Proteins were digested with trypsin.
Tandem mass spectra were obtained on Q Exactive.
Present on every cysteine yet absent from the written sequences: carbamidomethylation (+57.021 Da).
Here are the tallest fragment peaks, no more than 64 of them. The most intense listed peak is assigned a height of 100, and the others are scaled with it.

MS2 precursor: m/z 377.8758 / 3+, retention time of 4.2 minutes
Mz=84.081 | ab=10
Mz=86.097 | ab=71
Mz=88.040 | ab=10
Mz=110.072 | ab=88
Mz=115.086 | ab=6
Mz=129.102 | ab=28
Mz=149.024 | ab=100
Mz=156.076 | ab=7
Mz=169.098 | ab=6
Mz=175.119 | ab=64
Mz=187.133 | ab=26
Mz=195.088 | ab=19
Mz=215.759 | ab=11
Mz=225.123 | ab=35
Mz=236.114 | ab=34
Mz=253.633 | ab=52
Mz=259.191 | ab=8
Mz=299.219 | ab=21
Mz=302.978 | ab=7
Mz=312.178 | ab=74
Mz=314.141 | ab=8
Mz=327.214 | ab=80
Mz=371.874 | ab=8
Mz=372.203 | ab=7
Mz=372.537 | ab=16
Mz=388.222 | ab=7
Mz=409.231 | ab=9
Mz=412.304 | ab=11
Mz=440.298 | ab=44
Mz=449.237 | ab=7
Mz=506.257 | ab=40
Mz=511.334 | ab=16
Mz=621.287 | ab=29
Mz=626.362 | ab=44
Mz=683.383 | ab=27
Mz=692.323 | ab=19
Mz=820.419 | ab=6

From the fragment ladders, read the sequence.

Precursor at m/z 377.8758 and 3+, hence neutral mass 1130.606 Da.

We read the y series from the C-terminus, starting from water plus a proton (19.018):
y1 175.119: +156.101 = R
y2 312.178: +137.059 = H
y3 449.237: +137.059 = H
y4 506.257: +57.020 = G
y5 621.287: +115.030 = D
y6 692.323: +71.036 = A
The whole peptide (MH+) lies 439.29 above the last y ion, matching a stretch that the mass alone does not identify

The b ions, taken from the N-terminus, build up from a proton (1.007):
b ion 327.214: +326.207 = a stretch that the mass alone does not identify
b ion 440.298: +113.084 = L/I
b ion 511.334: +71.036 = A
b ion 626.362: +115.028 = D
b ion 683.383: +57.021 = G
Gap between the last b ion and the whole peptide (MH+, less water): 430.22 = a stretch that the mass alone does not identify

From these steps alone: (326.207 Da)LADGHHR. Each L may be isoleucine.

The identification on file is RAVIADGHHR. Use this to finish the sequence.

326.207 = RAV (calculated 326.207)
Its calculated mass is 1130.606 Da, and the precursor gives 1130.606.

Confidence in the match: high, 99%
Fragment assignments: y1 = 175.119 | y2 = 312.178 | y3 = 449.237 | y3^2 = 225.123 | y4 = 506.257 | y4^2 = 253.633 | y5 = 621.287 | y6 = 692.323 | b3 = 327.214 | b4 = 440.298 | b5 = 511.334 | b6 = 626.362 | b7 = 683.383 | a3 = 299.219 | a4 = 412.304 | parent-H2O^3 = 371.874 | parent-NH3^3 = 372.203 | int GH = 195.088 | imm(L/I) = 86.097 | imm(D) = 88.040 | imm(H) = 110.072